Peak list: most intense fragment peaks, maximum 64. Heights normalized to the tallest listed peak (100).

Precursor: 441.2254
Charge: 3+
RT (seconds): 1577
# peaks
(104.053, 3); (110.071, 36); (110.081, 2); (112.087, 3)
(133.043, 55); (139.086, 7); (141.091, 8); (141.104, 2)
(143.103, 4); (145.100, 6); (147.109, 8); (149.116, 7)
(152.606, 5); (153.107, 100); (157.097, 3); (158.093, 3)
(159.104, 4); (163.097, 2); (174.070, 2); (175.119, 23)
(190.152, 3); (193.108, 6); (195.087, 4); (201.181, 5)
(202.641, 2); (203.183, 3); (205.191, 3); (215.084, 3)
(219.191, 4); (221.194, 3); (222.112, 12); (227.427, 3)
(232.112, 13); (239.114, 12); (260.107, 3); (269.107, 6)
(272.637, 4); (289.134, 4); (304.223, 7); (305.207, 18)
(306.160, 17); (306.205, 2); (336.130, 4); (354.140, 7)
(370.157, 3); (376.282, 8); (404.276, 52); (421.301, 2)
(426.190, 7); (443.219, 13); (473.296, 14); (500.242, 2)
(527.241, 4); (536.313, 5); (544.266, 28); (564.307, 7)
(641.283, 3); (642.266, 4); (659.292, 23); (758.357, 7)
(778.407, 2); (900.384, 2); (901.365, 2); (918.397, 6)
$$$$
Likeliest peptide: [iTRAQ8plex]-VC[Carbamidomethyl]VDTHMR, probability 99%
Mods: an iTRAQ 8-plex tag on the N-terminus and carbamidomethylation on C2; Molecular formula: C47[13C]7H92N17[15N]O16S2; Theoretical neutral mass: 1320.6585 Da; Share of listed intensity explained: 61%; Bond coverage: 7 of 7; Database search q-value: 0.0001; Neutral mass: 1320.654 Da
Identified fragments: 175.119 -> y1 +R, 306.160 -> y2 +M, 443.219 -> y3 +H, 222.112 -> y3(2+), 544.266 -> y4 +T, 272.637 -> y4(2+), 659.292 -> y5 +D, 758.357 -> y6 +V, 918.397 -> y7 +C[Carbamidomethyl], 404.276 -> b1 +[iTRAQ8plex]-V, 564.307 -> b2 +C[Carbamidomethyl], 778.407 -> b4 +VD, 158.093 -> y1-NH3, 289.134 -> y2-NH3, 426.190 -> y3-NH3, 527.241 -> y4-NH3, 641.283 -> y5-H2O, 642.266 -> y5-NH3, 900.384 -> y7-H2O, 901.365 -> y7-NH3, 376.282 -> a1, 536.313 -> a2, 232.112 -> internal-C[Carbamidomethyl]V-CO, 239.114 -> internal-TH, 260.107 -> internal-C[Carbamidomethyl]V, 269.107 -> internal-HM, 336.130 -> internal-DTH-H2O, 354.140 -> internal-DTH, 370.157 -> internal-THM, 104.053 -> immonium M, 110.071 -> immonium H, 112.087 -> immonium R-NH3, 133.043 -> immonium C(cam)

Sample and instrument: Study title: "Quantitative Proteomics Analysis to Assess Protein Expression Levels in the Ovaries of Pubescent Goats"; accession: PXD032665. The origin of the sample is Capra hircus. Sample conditions: strain: Anhui white goat; material: ovary; itraq mix: prepubertal and pubertal ovaries. Peptides were generated by digestion with trypsin. Source instrument: Q Exactive HF.